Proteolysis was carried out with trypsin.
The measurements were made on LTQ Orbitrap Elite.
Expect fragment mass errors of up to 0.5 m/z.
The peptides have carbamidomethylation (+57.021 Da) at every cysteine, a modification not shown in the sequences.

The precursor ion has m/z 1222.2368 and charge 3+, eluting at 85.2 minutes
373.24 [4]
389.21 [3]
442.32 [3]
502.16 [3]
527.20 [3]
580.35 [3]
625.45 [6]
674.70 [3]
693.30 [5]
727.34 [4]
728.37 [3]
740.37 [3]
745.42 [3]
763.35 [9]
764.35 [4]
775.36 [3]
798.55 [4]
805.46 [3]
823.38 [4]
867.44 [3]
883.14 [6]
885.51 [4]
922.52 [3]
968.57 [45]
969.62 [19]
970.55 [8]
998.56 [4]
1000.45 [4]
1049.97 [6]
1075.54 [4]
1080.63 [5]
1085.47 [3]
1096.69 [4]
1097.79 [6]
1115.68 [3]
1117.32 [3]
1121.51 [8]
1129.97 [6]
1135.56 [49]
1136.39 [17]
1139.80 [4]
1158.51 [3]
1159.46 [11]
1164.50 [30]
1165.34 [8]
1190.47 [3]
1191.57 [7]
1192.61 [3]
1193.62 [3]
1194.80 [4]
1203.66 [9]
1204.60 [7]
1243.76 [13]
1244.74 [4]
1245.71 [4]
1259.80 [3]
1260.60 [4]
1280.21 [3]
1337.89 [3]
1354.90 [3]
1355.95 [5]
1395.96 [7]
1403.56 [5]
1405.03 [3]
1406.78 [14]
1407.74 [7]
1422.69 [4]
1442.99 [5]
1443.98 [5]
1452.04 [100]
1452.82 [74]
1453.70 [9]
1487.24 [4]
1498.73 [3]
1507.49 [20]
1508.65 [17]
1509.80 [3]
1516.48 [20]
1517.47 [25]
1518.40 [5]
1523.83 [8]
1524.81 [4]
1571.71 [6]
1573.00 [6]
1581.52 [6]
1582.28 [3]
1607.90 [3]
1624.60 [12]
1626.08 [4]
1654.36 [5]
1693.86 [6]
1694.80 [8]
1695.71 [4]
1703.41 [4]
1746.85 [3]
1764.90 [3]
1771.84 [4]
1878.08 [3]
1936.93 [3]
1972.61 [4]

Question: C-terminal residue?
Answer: K (lysine).

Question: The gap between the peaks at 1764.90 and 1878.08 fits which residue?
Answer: For a gap of 113.18, the match is leucine or isoleucine (L/I), with residue mass 113.08.

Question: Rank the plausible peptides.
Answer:
  SSSPFQEPNTAIYDSYLAWTYFQPMDVHIEK 99%

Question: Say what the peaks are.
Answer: {"389.21": "y3 +IEK", "625.45": "y5 +VH", "740.37": "y6 +D", "968.57": "y8 +PM", "1096.69": "y9 +Q", "1243.76": "y10 +F", "1406.78": "y11 +Y", "1693.86": "y13 +WT", "1764.90": "y14 +A", "1878.08": "y15 +L", "1203.66": "y19^2+", "1452.04": "y24^2+", "1516.48": "y25^2+ +E", "1135.56": "y28^3+ +PFQ", "1164.50": "y29^3+ +S", "763.35": "b7", "1075.54": "b10 +PNT", "1422.69": "b13 +AIY", "1624.60": "b15 +DS", "1746.85": "y14-H2O", "1507.49": "y25-H2O^2+ or y12", "764.35": "b7 13C", "969.62": "y8 13C", "1244.74": "y10 13C", "1407.74": "y11 13C", "1694.80": "y13 13C"}

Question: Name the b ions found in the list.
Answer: b7, b10, b13 and b15.